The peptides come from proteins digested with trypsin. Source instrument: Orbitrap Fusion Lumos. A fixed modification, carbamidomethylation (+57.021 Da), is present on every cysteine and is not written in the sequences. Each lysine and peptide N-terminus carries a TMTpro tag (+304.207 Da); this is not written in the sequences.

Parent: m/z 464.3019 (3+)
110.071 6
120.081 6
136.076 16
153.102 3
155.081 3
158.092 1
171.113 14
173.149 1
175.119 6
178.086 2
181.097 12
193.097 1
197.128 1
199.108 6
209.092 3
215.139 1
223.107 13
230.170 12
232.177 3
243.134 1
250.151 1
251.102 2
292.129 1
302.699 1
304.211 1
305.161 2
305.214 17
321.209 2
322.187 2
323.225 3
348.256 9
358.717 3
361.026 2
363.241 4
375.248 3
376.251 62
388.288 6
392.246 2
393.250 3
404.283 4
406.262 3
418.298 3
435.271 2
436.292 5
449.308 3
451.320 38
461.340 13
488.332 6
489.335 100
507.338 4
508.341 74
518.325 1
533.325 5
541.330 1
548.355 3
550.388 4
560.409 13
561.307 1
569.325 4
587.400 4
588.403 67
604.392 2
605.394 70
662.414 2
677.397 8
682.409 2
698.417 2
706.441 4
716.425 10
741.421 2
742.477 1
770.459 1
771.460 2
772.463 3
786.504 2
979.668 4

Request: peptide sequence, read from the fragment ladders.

A neutral mass of 1389.884 Da follows from the precursor at m/z 464.3019 with charge 3+.

Reading from the C-terminal end, the y series starts at water plus a proton (19.018):
y1 451.320: +432.302 = K(+304.21)
y2 508.341: +57.021 = G
y3 605.394: +97.053 = P
y4 706.441: +101.047 = T
Subtracting the last y ion from MH+: 684.45 = an unread stretch

b series, read from the N-terminus, starting from a proton (1.007):
b1 376.251: +375.244 = A with the terminal +304.21
b2 489.335: +113.084 = L/I
b3 588.403: +99.068 = V
b5 786.504: +198.101 = a gap consistent with P + T
MH+ - H2O - last b ion: 586.38 = an unread stretch

Joining the ladders at b 588.403 and y 706.441: 97.05 = P

Sequence matched: ALVPTPGK (theoretical mass 1389.884 Da). The ladders do not distinguish L from I.

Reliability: 0.99
Peak identities:
451.320,y1
508.341,y2
605.394,y3
706.441,y4
376.251,b1
489.335,b2
588.403,b3
786.504,b5
393.250,y5-H2O++
348.256,a1
461.340,a2
560.409,a3
155.081,internal PG
171.113,internal PT-CO
181.097,internal PT-H2O
197.128,internal VP
199.108,internal PT
305.214,tag ion